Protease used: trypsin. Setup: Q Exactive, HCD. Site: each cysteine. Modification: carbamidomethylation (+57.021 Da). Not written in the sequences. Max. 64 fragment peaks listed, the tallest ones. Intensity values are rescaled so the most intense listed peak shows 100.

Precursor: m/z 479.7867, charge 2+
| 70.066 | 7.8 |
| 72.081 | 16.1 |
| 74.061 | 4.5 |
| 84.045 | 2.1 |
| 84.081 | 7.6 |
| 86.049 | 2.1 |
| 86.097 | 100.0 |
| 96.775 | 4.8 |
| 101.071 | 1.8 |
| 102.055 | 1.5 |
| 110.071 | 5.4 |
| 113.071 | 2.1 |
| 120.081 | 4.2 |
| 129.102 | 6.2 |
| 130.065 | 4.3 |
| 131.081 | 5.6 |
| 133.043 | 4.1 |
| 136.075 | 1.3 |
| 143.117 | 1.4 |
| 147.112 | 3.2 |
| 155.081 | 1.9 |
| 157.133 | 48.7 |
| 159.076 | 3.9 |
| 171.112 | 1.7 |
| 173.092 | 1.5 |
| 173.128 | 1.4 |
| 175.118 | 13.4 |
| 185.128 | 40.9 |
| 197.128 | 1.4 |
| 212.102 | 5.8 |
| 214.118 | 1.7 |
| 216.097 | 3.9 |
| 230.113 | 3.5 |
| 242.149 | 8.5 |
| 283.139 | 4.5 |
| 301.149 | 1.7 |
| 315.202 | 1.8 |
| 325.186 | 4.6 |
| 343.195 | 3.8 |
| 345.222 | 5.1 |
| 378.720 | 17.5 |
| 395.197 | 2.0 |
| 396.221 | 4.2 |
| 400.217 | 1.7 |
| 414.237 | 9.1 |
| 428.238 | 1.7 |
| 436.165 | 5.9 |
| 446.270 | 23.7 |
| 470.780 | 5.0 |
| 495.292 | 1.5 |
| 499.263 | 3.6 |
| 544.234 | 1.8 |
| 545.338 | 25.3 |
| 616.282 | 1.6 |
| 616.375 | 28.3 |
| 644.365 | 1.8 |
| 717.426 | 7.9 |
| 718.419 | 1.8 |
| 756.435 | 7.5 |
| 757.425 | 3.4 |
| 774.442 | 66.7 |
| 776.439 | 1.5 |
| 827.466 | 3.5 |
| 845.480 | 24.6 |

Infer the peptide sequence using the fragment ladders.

Precursor: m/z 479.7867; charge: 2+; neutral mass: 957.559 Da.

Reading the y ions from the C-terminus, with water plus a proton (19.018) as the start:
y1 175.118: +156.100 = R
y3 345.222: +170.104 = tentatively A + V, or G + L/I, order unknown
y4 446.270: +101.048 = T
y5 545.338: +99.068 = V
y6 616.375: +71.037 = A
y7 717.426: +101.051 = T
y8 774.442: +57.016 = G
y9 845.480: +71.038 = A
From the end of the y ladder to the whole peptide (MH+): 113.09 = L/I

b series, read from the N-terminus, starting from a proton (1.007):
b2 185.128: +184.121 = tentatively A + L/I, order unknown
b3 242.149: +57.021 = G
b4 343.195: +101.046 = T
b5 414.237: +71.042 = A

Putting the steps together: LAGTAVT<gap 170.104>R. This is not a full sequence. L = Leu or Ile.

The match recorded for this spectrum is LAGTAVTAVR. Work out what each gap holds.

AV accounts for the 170.104 gap (calc. 170.106).
Its calculated mass is 957.561 Da, and the precursor gives 957.559.

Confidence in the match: confident
Peak annotations: 175.12 (y1) | 345.22 (y3) | 446.27 (y4) | 545.34 (y5) | 616.38 (y6) | 717.43 (y7) | 774.44 (y8) | 845.48 (y9) | 185.13 (b2) | 242.15 (b3) | 343.20 (b4) | 414.24 (b5) | 756.44 (y8-H2O) | 378.72 (y8-H2O²⁺) | 827.47 (y9-H2O) | 325.19 (b4-H2O) | 396.22 (b5-H2O) | 495.29 (b6-H2O) | 157.13 (a2) | 315.20 (a4) | 470.78 (prec-H2O²⁺) | 131.08 (internal-GT-CO) | 143.12 (internal-AV-CO) | 155.08 (internal-TA-H2O) | 159.08 (internal-GT) | 171.11 (internal-AV) | 173.09 (internal-TA) | 212.10 (internal-AGT-H2O) | 230.11 (internal-AGT) | 301.15 (internal-AGTA) | 72.08 (imm(V)) | 74.06 (imm(T)) | 86.10 (imm(L/I))